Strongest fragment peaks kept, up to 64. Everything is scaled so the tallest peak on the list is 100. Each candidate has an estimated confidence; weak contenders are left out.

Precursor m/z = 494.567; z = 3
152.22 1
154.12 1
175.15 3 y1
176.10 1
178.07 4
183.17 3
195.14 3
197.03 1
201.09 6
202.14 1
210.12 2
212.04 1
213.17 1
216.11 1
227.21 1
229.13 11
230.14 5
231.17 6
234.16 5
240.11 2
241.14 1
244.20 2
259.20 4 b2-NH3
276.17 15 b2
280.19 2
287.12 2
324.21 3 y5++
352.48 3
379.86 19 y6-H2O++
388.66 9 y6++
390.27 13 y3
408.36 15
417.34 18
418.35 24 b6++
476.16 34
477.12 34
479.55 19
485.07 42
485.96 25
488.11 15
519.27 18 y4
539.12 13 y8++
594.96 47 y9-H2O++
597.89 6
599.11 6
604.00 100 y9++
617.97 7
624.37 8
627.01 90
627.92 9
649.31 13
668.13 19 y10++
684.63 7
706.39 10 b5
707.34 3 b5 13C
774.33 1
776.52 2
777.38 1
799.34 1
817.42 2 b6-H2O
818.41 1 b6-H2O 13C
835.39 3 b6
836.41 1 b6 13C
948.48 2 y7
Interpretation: FKEED(cam)EKESQR (60%); alternatively FKEE(cam)DEKESQR (10%); alternatively FKEEDE(cam)KESQR (5%)
Too few site-determining ions to place the modification firmly.

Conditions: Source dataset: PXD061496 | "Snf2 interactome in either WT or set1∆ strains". Sample from Saccharomyces cerevisiae. The digest was prepared with trypsin. The instrument was Orbitrap Fusion. Fragment masses are of low resolution, good to about 0.5 m/z.